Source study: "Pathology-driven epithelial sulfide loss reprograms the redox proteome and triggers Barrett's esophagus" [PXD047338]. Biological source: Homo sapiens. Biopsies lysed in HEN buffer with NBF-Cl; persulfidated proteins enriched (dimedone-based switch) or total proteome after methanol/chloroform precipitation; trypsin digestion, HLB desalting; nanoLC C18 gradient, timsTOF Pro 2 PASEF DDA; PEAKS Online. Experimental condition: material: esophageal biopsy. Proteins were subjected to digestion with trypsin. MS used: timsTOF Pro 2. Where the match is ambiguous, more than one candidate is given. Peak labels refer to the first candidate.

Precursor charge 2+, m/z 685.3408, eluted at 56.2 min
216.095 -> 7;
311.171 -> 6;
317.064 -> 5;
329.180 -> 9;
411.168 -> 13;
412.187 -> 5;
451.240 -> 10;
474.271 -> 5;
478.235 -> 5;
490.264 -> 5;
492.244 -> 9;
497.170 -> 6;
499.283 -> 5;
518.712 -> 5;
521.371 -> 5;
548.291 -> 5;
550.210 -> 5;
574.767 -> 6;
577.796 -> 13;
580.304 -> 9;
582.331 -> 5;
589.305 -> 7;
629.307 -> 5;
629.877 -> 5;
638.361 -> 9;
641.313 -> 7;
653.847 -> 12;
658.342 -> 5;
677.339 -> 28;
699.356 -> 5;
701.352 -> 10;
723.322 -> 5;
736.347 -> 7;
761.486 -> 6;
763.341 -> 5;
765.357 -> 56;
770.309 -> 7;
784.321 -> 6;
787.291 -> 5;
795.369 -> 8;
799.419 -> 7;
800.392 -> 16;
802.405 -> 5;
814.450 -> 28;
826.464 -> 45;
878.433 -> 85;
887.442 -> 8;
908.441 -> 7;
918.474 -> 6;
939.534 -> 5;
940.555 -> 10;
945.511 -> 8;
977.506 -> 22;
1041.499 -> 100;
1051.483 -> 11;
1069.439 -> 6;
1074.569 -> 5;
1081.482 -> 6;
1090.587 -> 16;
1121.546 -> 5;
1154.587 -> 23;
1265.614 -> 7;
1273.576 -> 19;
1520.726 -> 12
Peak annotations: [(216.095, "b2"), (311.171, "b3-H2O"), (329.180, "b3"), (490.264, "y4"), (492.244, "b4"), (577.796, "y9(2+)"), (701.352, "y6-CH4SO"), (765.357, "y6"), (878.433, "y7"), (977.506, "y8-CH4SO"), (1041.499, "y8"), (1090.587, "y9-CH4SO"), (1154.587, "y9")]
Leading candidate: NTLYLQM(ox)N(deam)SLR (prob. 85%)
Calculated mass: 1368.6708 Da
Intensity explained: 45%
Bond coverage: 5 of 10
Neutral mass: 1368.667 Da
Order taken from the database: N1-T2, Q6-M7, N8-R11